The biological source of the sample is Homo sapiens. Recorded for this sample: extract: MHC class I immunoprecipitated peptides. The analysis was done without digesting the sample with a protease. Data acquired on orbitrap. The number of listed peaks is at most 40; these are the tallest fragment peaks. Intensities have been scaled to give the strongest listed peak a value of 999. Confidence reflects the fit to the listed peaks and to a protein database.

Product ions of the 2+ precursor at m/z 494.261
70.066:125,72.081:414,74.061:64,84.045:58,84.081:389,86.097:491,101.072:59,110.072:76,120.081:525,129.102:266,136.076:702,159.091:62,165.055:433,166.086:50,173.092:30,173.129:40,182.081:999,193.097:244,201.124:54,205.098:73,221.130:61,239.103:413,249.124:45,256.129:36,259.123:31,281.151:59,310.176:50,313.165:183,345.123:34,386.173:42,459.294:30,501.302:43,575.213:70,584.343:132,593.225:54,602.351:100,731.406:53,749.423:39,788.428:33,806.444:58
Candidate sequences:
- KTVTATFGY 99%
Monoisotopic mass: 986.5073 Da | Intensity explained: 64% | Backbone bonds with an ion: 4 of 8 | Protein: Synaptophysin-like protein 1 (SYPL1, Q16563) | Location: 72-80 | Organism: Homo sapiens | Observed mass: 986.507 Da
Peak annotations:
72.081 immonium V
74.061 immonium T
84.081 immonium K-NH3
120.081 immonium F
136.076 immonium Y
173.092 internal-TA
173.129 internal-TV-CO
182.081 y1
201.124 internal-TV
205.098 internal-FG
221.130 internal-TF-CO
239.103 y2
249.124 internal-TF
386.173 y3
501.302 b5
584.343 b6-H2O
602.351 b6
731.406 b7-H2O
749.423 b7
788.428 b8-H2O
806.444 b8